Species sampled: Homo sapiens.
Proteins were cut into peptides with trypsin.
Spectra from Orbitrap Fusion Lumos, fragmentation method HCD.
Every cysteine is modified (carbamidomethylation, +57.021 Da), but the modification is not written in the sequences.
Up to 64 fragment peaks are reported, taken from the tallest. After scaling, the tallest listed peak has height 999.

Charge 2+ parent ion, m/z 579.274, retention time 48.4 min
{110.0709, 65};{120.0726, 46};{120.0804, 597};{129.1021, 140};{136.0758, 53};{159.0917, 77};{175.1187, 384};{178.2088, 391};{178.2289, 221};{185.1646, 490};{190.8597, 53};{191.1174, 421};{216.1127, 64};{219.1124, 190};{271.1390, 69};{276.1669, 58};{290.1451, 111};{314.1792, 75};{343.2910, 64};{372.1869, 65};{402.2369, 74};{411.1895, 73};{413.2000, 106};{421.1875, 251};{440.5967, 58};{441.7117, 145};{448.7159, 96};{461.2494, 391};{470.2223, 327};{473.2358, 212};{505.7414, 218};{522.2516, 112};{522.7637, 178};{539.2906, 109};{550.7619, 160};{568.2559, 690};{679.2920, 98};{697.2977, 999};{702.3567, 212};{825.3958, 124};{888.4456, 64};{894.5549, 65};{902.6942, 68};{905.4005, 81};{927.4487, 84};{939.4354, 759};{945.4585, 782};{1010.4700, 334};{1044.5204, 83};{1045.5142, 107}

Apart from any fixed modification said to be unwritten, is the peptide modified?
Yes, the peptide is modified: a diglycine remnant of ubiquitin on K3.

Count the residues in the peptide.
8 residues.

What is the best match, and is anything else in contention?
FAK[+114.0429]EFMDR - 99%

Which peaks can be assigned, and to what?
120.08: imm F
175.12: y1
191.12: a2
219.11: b2
290.15: y2
372.19: int. K[+114.0429]E
421.19: y3
461.25: b3
470.22: y6++
505.74: y7++
568.26: y4
679.29: y5-H2O
697.30: y5
939.44: y6
1010.47: y7
Probably mixed in: IVGWYHTGPK, charge 2, m/z 579.31; its peaks: y4 402.24, y5 539.29, y6 702.36, y8 945.46, y9 1044.52